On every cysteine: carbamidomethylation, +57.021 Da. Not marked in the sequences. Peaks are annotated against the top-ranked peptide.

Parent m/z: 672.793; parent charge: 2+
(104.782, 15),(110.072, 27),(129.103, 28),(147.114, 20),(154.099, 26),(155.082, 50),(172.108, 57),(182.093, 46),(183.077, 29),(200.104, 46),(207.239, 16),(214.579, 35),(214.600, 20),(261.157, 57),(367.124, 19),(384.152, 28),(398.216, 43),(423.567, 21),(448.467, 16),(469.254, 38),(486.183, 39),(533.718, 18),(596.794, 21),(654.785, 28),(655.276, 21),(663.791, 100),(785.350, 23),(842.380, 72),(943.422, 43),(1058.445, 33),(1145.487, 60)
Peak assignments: {"y1": 147.114, "y2": 261.157, "y3": 398.216, "y4": 469.254, "y7": 785.350, "y8": 842.380, "y9": 943.422, "y10": 1058.445, "y11": 1145.487, "b2": 200.104, "y1-H2O": 129.103, "b2-H2O": 182.093, "b2-NH3": 183.077, "b4-H2O": 384.152, "b5-NH3": 486.183, "b11-H2O^2": 533.718, "a2": 172.108, "parent-H2O^2": 663.791, "imm(H)": 110.072}
Hits:
1. QASDTGSNDAHNK, probability 0.99
Modifications: none; Chemical formula: C51H81N19O24; Monoisotopic mass: 1343.5702 Da; Matched intensity: 74%; Backbone bonds with an ion: 9 of 12; Source protein: Calpastatin (CAST, P20810); Location: 69-81; Protein's organism: Homo sapiens; Residues the ladder does not order: Q1-A2, S7-D9

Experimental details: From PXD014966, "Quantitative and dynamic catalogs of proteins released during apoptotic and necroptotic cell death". Species sampled: Homo sapiens. Urea denaturation and sonication, DTT reduction, iodoacetamide alkylation, LysC/trypsin overnight digestion, C18 StageTip cleanup; label-free LC-MS/MS on Orbitrap instruments. Recorded for this sample: time: 7 h; method: label-free. For digestion, trypsin was used. For these spectra the fragmentation method was HCD.